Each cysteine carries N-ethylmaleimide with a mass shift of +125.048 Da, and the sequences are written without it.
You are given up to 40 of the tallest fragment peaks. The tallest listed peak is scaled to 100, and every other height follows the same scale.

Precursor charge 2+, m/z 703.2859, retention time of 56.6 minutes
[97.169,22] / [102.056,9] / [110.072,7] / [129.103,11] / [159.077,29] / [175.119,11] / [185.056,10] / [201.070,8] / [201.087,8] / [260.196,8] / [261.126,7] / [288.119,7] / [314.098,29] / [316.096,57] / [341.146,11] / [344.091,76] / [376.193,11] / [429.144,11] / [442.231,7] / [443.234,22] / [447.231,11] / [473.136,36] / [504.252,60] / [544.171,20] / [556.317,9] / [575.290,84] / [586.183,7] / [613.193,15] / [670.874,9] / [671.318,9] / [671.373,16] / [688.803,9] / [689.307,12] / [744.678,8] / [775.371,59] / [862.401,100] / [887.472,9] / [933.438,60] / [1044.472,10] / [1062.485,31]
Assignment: DCEASAEAGANSR (confidence 99%)
Chemical formula: C53H84N18O25S
Calculated mass: 1404.5576 Da
Source protein: Nuclear pore complex protein Nup205 (Nup205, Q8IQV9)
Taxon: Drosophila melanogaster
Precursor neutral mass: 1404.557 Da
Order not shown by the fragments: D1-C2, A6-E7, N11-S12
Fragment annotation: {"102.056": "E immonium", "159.077": "int AS", "175.119": "y1", "201.087": "int EA", "288.119": "int EAS", "316.096": "a2", "344.091": "b2", "376.193": "y3", "429.144": "int CEA", "447.231": "y4", "473.136": "b3", "504.252": "y5", "544.171": "b4", "575.290": "y6", "613.193": "b5-H2O", "775.371": "y8", "862.401": "y9", "933.438": "y10", "1044.472": "y11-H2O", "1062.485": "y11"}

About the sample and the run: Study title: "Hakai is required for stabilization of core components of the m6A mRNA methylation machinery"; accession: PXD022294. Taxonomy: Drosophila melanogaster. Sample conditions: strain: S2R+; material: cells; genotype: control knockdown (lacZ dsRNA). The protease used was trypsin. How were the spectra acquired? On Q Exactive Plus, using HCD.